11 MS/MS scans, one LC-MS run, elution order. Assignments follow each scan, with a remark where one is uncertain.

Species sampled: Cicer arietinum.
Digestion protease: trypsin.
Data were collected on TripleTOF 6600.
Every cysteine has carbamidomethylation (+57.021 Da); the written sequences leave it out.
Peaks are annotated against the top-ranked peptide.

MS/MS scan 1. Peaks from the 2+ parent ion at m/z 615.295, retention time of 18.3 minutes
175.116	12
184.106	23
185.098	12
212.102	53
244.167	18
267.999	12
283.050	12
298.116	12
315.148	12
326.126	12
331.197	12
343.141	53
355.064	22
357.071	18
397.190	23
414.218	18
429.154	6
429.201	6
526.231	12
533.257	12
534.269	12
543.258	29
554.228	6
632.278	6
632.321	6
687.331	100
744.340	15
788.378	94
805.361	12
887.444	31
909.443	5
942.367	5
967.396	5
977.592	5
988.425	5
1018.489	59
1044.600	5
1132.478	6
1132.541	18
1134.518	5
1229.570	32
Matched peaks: no assignments
Assignment: not identified

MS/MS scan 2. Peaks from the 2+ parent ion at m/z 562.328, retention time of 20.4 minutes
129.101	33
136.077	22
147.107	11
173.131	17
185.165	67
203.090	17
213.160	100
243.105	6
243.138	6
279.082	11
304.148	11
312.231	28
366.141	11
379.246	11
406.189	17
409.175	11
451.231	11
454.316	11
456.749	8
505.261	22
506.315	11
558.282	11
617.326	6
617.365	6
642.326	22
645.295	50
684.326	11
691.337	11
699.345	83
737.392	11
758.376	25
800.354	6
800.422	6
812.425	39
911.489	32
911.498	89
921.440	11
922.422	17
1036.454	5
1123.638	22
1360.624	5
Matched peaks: no assignments
Assignment: no confident match

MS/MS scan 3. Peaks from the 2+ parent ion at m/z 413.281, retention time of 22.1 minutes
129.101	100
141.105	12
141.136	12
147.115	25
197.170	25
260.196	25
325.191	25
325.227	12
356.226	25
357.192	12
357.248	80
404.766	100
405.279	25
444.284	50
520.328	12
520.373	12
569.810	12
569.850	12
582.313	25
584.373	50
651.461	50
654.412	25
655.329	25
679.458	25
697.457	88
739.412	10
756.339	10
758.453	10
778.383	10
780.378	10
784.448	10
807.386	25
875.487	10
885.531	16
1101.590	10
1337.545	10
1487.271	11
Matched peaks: 147.12 -> y1 +K, 260.20 -> y2 +I, 357.25 -> y3 +P, 584.37 -> y5 +NL, 697.46 -> y6 +L, 356.23 -> b3 +KLN, 679.46 -> b6 +LPI, 129.10 -> y1-H2O, 404.77 -> precursor-NH3^2
Assignment: KLNLPIK, 90%
Elemental formula: C39H72N10O9; Order not shown by the fragments: none

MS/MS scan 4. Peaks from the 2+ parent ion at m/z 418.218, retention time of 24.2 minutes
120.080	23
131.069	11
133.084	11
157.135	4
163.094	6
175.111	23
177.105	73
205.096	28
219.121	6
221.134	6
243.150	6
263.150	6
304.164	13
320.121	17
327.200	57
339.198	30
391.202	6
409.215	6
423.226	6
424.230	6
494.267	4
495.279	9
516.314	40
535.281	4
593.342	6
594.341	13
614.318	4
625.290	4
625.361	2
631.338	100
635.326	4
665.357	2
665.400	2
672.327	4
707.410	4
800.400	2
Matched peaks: no assignments
Assignment: no confident match

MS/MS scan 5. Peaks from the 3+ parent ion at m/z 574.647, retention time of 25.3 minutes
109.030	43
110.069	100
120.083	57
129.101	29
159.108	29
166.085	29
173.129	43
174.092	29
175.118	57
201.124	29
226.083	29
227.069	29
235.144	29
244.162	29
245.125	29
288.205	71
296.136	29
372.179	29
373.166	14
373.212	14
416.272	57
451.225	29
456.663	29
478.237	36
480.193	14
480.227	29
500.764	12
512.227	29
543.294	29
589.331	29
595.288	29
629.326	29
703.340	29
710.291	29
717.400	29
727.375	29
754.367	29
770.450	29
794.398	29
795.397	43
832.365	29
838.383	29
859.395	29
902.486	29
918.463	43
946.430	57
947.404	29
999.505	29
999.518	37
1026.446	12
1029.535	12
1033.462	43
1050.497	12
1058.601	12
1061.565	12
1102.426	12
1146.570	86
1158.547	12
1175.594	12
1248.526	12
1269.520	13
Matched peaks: no assignments
Assignment: no confident match

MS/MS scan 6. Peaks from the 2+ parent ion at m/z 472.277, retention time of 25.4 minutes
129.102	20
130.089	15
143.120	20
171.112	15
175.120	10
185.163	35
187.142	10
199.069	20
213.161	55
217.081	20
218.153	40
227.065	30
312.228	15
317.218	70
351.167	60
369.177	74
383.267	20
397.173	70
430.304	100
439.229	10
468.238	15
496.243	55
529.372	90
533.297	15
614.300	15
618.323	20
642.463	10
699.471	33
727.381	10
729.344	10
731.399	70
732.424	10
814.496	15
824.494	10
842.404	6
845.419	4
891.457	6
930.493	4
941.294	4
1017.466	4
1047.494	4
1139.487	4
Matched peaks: 218.15 -> y2 +AK, 317.22 -> y3 +V, 430.30 -> y4 +L, 529.37 -> y5 +V, 642.46 -> y6 +L, 699.47 -> y7 +G, 814.50 -> y8 +D, 129.10 -> y1-H2O, 130.09 -> y1-NH3, 227.07 -> b2-H2O, 397.17 -> b4-H2O, 496.24 -> b5-H2O, 217.08 -> a2, 171.11 -> int. GL, 213.16 -> int. LV, 312.23 -> int. VLV, 383.27 -> int. GLVL
Assignment: EDGLVLVAK, 99%
Elemental formula: C42H74N10O14; Organism: Cicer arietinum; Order not shown by the fragments: A8-K9

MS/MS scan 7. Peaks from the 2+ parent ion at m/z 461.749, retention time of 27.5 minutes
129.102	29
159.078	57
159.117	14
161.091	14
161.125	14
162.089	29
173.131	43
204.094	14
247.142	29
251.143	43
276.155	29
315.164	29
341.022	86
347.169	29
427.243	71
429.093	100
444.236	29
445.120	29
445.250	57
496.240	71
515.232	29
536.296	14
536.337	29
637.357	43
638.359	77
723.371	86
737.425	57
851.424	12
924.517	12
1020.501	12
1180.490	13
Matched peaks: no assignments
Assignment: unknown

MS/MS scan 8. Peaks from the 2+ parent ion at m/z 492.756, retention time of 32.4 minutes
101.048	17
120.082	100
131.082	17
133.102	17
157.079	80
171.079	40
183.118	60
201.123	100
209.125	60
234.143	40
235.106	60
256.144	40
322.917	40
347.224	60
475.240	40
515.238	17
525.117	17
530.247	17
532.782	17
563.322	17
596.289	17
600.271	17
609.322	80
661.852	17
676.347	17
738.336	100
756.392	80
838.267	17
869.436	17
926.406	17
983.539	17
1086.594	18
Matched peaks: 234.14 -> y2 +SK, 347.22 -> y3 +L, 609.32 -> y5 +DF, 756.39 -> y6 +F, 201.12 -> a2, 120.08 -> immonium F
Assignment: EVFDFLSK, 65%

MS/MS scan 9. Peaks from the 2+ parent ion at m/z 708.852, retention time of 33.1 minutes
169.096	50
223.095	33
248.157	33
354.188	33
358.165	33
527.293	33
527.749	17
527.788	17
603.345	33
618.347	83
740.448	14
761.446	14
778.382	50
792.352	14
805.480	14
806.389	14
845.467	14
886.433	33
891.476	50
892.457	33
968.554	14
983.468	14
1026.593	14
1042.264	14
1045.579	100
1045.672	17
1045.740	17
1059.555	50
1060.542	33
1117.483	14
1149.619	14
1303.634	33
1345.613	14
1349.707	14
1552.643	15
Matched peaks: 618.35 -> y5, 778.38 -> y6 +C, 1059.56 -> y9 +PAL, 1303.63 -> y11 +DE, 358.17 -> b3 +LDE
Assignment: LDEPALCLLCGR, 90%
Elemental formula: C59H101N17O19S2; Organism: Cicer arietinum; Order not shown by the fragments: D2-E3, P4-L6, L8-R12

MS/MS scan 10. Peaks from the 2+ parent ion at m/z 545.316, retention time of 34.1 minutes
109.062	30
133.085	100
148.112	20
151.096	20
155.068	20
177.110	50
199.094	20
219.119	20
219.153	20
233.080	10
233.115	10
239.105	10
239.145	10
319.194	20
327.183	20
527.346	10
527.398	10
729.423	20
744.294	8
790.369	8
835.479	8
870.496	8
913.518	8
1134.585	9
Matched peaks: no assignments
Assignment: no reliable match

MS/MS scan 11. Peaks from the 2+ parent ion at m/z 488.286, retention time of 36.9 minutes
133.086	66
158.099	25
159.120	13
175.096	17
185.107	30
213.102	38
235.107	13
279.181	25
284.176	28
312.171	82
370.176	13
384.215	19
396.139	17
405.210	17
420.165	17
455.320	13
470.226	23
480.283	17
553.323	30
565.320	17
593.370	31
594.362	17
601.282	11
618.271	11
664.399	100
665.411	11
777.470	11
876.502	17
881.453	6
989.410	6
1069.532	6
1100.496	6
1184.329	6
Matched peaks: no assignments
Assignment: unassigned